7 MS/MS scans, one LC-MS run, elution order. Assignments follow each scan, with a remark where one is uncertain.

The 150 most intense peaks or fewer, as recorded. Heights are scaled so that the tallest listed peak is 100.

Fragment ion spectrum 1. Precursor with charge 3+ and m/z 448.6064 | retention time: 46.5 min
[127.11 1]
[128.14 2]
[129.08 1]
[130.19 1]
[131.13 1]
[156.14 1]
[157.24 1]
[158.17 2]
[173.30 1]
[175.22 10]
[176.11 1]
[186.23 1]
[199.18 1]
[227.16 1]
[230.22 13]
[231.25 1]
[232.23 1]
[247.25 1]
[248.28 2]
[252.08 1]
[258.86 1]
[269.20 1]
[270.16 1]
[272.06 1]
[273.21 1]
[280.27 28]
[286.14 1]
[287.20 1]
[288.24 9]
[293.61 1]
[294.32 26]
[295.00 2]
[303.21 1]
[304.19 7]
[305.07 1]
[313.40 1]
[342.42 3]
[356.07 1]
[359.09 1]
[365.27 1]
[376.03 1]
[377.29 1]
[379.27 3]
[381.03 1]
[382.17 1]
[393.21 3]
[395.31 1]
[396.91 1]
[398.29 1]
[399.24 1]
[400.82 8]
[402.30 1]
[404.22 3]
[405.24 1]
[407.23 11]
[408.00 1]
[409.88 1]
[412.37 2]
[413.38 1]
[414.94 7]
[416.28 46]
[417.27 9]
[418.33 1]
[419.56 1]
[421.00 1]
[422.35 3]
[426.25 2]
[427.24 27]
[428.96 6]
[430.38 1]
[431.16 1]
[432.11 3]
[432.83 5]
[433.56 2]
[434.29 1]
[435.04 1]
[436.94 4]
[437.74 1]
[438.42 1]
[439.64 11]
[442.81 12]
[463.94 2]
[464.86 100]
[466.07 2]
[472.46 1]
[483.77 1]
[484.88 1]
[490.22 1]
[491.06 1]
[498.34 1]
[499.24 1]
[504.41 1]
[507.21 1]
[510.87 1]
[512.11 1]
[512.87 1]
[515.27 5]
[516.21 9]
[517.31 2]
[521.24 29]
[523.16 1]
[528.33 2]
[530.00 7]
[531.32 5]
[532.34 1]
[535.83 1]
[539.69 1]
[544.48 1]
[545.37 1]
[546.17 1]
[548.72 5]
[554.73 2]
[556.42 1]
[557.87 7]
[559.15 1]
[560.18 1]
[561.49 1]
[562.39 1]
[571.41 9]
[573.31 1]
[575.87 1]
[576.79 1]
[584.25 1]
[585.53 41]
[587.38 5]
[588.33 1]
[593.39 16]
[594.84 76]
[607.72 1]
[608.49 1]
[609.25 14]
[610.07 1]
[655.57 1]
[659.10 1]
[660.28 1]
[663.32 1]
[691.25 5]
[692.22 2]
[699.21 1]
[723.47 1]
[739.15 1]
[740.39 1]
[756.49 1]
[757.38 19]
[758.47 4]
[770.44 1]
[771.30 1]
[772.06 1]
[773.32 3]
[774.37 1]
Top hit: [TMT6plex]-K[TMT6plex]PEDLQR - 95%
Labelled peaks:
y1	175.22
y3	416.28
y4	531.32
y6	757.38
y6(2+)	379.27
b1	587.38
b1(2+)	294.32
b3(2+)	407.23
b4(2+)	464.86
b5(2+)	521.24
b6(2+)	585.53
p-H2O(3+)	442.81
y3 M+1	417.27
y4 M+1	532.34
b1 M+1	588.33
y6 M+1	758.47

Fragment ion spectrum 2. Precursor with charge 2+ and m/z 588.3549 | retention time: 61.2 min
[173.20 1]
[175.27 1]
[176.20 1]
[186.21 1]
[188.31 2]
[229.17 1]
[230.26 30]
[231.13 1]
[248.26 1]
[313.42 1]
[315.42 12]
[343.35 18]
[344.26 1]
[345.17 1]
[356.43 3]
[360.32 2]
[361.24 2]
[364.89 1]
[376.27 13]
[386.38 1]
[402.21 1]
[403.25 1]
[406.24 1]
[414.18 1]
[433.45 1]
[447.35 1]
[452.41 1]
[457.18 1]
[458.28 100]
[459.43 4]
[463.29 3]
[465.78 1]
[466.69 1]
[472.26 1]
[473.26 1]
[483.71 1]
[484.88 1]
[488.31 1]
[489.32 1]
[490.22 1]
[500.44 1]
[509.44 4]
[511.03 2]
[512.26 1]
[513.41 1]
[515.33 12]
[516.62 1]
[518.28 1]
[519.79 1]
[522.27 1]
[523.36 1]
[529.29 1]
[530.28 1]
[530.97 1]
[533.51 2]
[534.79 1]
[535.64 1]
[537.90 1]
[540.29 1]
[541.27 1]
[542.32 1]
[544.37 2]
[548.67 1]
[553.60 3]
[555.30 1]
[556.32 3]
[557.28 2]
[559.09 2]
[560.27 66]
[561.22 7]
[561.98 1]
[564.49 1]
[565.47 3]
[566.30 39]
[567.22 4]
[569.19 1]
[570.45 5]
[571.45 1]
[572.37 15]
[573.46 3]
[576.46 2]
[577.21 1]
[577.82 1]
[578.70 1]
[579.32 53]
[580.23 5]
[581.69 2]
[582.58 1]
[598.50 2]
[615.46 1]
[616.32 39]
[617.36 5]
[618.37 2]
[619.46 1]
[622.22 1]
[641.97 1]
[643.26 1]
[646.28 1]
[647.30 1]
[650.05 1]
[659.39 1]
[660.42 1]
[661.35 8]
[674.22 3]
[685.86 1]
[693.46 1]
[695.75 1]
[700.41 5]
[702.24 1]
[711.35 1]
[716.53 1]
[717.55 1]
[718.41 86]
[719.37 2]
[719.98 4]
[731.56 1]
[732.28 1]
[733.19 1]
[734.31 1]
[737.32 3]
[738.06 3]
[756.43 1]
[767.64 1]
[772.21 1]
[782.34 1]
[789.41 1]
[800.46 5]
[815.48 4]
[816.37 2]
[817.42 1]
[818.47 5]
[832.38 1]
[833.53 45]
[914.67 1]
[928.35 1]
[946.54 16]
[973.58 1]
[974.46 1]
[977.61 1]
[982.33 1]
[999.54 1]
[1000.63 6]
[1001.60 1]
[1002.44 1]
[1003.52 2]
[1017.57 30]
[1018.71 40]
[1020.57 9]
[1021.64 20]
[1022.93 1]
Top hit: [TMT6plex]-IDGTPSK[TMT6plex] - 95%
Labelled peaks:
y1	376.27
y2	463.29
y3	560.27
y4	661.35
y5	718.41
y6	833.53
b1	343.35
b2	458.28
b3	515.33
b4	616.32
b6	800.46
y5-H2O	700.41
y6-H2O	815.48
a1	315.42
p-H2O(2+)	579.32
b2 M+1	459.43
y3 M+1	561.22
b4 M+1	617.36
y5 M+1	719.37

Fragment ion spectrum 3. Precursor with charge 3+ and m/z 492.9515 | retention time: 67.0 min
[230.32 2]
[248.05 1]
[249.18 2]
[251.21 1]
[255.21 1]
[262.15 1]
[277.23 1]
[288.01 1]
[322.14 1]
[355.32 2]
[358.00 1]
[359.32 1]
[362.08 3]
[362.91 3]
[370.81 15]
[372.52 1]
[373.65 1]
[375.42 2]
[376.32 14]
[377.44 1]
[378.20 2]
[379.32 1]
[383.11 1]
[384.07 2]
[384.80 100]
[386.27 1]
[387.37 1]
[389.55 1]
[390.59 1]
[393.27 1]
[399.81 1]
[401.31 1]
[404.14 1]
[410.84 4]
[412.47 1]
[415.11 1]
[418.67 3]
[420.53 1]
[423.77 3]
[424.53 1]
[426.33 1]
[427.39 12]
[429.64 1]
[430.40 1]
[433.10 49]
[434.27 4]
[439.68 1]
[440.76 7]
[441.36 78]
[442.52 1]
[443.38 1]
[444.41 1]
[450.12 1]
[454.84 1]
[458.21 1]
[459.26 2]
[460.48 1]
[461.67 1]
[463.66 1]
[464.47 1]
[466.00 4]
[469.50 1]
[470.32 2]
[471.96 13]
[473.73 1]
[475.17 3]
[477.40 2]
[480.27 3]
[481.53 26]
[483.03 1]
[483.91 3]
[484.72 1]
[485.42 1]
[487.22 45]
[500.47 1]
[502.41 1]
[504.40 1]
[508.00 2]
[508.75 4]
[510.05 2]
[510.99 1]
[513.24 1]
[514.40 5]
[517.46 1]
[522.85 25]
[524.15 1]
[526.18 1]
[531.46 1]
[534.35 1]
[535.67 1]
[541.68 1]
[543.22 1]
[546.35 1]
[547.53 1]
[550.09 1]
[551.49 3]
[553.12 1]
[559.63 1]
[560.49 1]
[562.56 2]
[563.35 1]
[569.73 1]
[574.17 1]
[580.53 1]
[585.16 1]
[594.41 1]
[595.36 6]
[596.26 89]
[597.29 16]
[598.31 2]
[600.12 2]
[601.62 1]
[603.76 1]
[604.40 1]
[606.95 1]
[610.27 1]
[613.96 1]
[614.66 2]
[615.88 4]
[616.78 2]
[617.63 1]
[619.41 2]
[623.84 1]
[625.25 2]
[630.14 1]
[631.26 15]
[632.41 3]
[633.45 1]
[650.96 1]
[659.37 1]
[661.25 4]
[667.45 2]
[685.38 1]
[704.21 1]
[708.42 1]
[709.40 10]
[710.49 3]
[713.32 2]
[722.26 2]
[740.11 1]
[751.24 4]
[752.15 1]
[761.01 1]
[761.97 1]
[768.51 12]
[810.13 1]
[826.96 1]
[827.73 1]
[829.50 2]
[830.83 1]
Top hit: [TMT6plex]-GMVNHLYGK[TMT6plex] - 90%
Labelled peaks:
y1	376.32
y2	433.10
y3	596.26
y4	709.40
y4(2+)	355.32
y5(2+)	423.77
b4	631.26
b5	768.51
b5(2+)	384.80
b6(2+)	441.36
b7(2+)	522.85
p-H2O(3+)	487.22
y1 M+1	377.44
y2 M+1	434.27
y3 M+1	597.29
b4 M+1	632.41
y4 M+1	710.49

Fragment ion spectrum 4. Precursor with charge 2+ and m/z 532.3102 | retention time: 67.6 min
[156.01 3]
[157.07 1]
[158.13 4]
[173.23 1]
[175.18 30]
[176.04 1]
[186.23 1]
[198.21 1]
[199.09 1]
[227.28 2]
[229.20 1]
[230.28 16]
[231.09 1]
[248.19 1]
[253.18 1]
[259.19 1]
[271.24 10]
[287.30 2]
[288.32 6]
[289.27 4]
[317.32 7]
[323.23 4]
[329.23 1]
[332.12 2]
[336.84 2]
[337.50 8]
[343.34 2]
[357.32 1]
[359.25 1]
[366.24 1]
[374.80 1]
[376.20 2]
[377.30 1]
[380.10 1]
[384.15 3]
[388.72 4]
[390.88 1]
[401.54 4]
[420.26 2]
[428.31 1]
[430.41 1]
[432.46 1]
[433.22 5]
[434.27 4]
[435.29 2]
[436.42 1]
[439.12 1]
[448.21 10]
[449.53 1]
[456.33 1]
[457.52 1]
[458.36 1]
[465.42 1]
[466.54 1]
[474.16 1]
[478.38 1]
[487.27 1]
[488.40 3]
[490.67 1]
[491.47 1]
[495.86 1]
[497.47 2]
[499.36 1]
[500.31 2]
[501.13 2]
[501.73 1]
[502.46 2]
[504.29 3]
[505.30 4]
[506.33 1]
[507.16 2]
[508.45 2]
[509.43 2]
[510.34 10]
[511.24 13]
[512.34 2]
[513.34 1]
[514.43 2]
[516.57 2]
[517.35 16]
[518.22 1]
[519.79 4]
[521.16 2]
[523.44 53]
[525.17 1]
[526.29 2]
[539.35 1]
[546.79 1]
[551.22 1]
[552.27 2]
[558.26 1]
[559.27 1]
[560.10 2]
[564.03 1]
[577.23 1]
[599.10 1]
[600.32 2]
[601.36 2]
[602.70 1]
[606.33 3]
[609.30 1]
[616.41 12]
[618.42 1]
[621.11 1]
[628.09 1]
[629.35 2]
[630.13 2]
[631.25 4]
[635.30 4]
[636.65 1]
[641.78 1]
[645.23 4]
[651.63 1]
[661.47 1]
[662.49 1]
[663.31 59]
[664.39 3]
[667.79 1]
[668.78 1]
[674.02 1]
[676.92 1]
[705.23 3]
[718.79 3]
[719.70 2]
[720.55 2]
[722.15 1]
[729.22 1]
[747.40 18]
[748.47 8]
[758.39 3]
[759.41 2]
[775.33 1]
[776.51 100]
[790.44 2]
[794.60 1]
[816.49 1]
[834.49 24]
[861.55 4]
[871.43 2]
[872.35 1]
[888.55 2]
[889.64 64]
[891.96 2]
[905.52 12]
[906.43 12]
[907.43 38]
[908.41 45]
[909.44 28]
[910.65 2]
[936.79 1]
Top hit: [TMT6plex]-SMSQIIR - 70%
Labelled peaks:
y1	175.18
y2	288.32
y3	401.54
y5	616.41
y6	747.40
b1	317.32
b2	448.21
b4	663.31
b5	776.51
b6	889.64
y1-NH3	158.13
y2-NH3	271.24
b3-H2O	517.35
b4-H2O	645.23
b5-H2O	758.39
b6-H2O	871.43
a2	420.26
a6	861.55
p-H2O(2+)	523.44
b3-H2O M+1	518.22
b4 M+1	664.39
y6 M+1	748.47
b6-H2O M+1	872.35

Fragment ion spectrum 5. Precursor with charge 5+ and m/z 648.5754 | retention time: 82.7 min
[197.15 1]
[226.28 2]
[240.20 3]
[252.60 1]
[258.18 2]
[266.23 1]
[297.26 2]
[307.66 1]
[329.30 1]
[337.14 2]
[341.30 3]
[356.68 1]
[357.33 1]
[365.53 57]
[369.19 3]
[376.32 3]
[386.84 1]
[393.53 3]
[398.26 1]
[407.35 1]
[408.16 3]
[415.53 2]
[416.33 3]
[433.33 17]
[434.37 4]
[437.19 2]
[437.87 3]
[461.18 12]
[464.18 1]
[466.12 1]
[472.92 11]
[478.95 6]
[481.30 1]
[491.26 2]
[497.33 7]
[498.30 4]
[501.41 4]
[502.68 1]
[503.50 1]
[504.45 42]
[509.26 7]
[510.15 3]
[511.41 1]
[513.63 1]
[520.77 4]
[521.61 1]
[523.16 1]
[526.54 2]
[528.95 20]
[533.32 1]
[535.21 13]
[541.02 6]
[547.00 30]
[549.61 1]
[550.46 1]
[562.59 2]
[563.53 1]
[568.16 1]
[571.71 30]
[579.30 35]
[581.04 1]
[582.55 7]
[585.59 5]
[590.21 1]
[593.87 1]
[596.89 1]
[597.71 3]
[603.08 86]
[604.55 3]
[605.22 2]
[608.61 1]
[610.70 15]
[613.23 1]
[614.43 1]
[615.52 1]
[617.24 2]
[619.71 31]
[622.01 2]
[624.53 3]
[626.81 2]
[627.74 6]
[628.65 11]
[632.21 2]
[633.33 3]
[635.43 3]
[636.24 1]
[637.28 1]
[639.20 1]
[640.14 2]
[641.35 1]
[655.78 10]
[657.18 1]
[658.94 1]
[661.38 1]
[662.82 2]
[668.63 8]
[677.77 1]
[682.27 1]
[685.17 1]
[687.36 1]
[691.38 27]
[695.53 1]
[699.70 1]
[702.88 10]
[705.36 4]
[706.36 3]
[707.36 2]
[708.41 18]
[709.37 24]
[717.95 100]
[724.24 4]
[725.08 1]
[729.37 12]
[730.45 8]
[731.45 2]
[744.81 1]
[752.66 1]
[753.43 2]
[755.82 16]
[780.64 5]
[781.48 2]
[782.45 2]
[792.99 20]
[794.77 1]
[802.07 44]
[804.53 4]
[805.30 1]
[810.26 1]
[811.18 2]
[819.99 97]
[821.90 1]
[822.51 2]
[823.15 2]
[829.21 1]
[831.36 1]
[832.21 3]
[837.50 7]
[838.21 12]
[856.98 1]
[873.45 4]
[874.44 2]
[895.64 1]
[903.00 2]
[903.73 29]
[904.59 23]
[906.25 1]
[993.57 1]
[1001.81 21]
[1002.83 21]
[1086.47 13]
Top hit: [TMT6plex]-TPK[TMT6plex]PSATPAAEQPAPVPAPAATPQAGK[TMT6plex] - 95%
Labelled peaks:
y1	376.32
y2	433.33
y3	504.45
y5	729.37
y5(2+)	365.53
b7(2+)	571.71
b9(2+)	655.78
b10(2+)	691.38
b11(2+)	755.82
b14(2+)	903.73
b16(2+)	1001.81
y13-H2O(2+)	708.41
y11(2+) or b8(2+)	619.71
y2 M+1	434.37

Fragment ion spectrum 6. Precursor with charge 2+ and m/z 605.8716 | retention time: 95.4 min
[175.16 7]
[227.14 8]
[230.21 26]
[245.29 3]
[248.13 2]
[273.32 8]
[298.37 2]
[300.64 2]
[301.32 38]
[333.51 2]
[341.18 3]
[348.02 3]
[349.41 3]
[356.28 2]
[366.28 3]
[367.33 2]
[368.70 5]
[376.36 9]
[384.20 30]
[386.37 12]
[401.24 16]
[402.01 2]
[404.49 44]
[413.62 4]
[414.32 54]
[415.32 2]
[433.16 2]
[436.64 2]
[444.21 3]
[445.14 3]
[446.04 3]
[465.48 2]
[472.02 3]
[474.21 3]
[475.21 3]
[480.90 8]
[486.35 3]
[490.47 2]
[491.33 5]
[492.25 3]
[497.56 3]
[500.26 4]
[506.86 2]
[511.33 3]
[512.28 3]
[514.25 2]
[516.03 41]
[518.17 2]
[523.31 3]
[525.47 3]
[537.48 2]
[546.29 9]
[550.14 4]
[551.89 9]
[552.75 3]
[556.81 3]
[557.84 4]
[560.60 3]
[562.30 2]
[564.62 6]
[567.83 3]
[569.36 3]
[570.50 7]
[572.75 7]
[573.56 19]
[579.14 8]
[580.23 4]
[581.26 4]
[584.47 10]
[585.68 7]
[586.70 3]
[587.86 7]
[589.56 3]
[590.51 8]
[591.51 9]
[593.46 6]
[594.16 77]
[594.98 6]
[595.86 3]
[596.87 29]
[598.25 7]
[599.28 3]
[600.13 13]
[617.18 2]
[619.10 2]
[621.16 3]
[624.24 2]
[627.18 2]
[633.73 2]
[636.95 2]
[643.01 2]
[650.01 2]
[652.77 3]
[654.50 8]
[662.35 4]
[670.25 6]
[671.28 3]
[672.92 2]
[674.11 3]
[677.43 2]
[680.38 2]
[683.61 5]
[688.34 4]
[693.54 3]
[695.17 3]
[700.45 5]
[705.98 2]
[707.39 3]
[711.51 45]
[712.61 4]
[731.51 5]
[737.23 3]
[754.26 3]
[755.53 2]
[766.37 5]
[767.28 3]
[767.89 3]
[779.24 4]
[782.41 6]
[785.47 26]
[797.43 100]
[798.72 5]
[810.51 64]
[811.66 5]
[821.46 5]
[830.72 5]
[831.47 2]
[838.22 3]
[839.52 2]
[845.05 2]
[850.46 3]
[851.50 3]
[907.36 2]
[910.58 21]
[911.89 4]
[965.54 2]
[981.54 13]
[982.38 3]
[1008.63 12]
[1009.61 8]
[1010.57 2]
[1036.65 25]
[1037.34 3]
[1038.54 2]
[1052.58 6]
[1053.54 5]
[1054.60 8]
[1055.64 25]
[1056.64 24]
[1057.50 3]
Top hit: [TMT6plex]-ALPSLVPER - 90%
Labelled peaks:
y1	175.16
y3	401.24
y4	500.26
y6	700.45
y7	797.43
y8	910.58
b1	301.32
b2	414.32
b3	511.33
b5	711.51
b6	810.51
b8	1036.65
y3-NH3	384.20
a1	273.32
a2	386.37
a8	1008.63
p-H2O(2+)	596.87
b2 M+1	415.32
b5 M+1	712.61
b6 M+1	811.66

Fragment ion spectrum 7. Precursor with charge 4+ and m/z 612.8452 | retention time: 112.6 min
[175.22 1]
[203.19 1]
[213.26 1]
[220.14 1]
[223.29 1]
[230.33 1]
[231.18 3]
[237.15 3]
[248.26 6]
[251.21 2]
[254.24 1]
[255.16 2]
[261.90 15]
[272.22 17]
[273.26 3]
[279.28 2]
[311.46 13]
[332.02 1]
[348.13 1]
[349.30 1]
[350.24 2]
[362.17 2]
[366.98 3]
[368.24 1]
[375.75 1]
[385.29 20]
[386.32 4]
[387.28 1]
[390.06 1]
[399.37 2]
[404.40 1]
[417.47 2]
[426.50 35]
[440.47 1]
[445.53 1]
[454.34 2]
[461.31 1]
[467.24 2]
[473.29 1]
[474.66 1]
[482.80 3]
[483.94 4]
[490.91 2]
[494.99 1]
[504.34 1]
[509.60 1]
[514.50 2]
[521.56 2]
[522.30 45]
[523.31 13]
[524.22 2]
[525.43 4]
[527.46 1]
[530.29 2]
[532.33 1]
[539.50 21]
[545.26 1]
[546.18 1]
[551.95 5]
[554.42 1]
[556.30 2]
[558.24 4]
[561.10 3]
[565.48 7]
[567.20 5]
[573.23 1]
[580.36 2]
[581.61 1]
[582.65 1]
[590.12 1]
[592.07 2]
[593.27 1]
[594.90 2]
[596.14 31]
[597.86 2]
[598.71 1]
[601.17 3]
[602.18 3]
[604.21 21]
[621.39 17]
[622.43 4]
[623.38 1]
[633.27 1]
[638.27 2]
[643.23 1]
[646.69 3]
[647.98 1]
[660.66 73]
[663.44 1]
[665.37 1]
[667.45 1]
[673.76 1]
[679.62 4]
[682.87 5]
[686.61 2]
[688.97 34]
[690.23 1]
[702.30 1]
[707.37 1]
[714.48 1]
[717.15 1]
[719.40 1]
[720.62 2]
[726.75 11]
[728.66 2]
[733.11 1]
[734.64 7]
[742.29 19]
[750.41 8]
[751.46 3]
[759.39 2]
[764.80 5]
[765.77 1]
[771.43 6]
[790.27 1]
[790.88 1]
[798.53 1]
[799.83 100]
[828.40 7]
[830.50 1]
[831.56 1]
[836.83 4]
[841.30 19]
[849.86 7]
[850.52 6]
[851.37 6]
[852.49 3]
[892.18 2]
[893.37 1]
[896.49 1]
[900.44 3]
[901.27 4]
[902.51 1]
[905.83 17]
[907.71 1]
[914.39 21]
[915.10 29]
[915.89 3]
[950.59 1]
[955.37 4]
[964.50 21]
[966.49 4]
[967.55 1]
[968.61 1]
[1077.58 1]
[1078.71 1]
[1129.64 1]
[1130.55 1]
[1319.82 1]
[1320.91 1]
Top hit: unidentified

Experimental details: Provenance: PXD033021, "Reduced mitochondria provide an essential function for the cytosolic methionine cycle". Sample source (organism): Paratrimastix pyriformis. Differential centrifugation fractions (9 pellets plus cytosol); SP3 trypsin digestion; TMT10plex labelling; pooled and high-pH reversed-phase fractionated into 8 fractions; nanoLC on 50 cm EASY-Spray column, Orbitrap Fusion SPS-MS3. Experimental condition: material: cells; tmt channels: differential centrifugation subcellular fractions (LOPIT). Protein cleavage by trypsin. Instrument = Orbitrap Fusion; fragmentation = CID. Fragments were measured at unit resolution, so match them within 0.5 m/z.